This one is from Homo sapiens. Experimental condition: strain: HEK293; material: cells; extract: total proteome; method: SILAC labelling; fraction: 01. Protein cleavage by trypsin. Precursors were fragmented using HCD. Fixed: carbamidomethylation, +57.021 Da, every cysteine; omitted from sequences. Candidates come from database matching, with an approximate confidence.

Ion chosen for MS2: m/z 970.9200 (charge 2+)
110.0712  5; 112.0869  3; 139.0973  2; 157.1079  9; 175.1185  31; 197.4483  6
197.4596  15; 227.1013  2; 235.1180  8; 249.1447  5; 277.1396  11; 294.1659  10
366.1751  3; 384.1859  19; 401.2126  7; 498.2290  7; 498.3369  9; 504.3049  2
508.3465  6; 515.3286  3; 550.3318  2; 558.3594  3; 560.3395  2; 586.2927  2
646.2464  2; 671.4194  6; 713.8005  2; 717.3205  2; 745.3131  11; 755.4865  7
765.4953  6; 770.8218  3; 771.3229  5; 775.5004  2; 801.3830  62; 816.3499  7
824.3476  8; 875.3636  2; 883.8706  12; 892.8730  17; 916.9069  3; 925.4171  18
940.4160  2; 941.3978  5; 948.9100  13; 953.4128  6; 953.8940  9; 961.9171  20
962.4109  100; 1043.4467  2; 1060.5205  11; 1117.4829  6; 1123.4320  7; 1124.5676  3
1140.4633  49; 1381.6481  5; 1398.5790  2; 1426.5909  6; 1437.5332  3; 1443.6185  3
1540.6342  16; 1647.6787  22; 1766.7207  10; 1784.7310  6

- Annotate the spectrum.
  110.0712  Imm-H
112.0869  Imm-R-NH3
157.1079  y1-H2O+
175.1185  y1+
227.1013  PE internal
235.1180  HP internal
277.1396  b2-NH3+
294.1659  b2+
384.1859  y3-NH3+
401.2126  y3+
498.2290  y4-NH3+
504.3049  b4+
586.2927  y5+
713.8005  b13++
770.8218  b14++
771.3229  b14++ M+1
801.3830  y7+
824.3476  y15++
883.8706  b16++
892.8730  y16++
961.9171  p-H2O++
962.4109  p-NH3++
1117.4829  y11+
1123.4320  b10-NH3+
1140.4633  b10+
1426.5909  b13+
1437.5332  y13+
1540.6342  b14+
1647.6787  y15+
1766.7207  b16+
1784.7310  y16+

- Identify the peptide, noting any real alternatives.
  #1 RHPLCCGSGDNTANPER (very strong, 99%)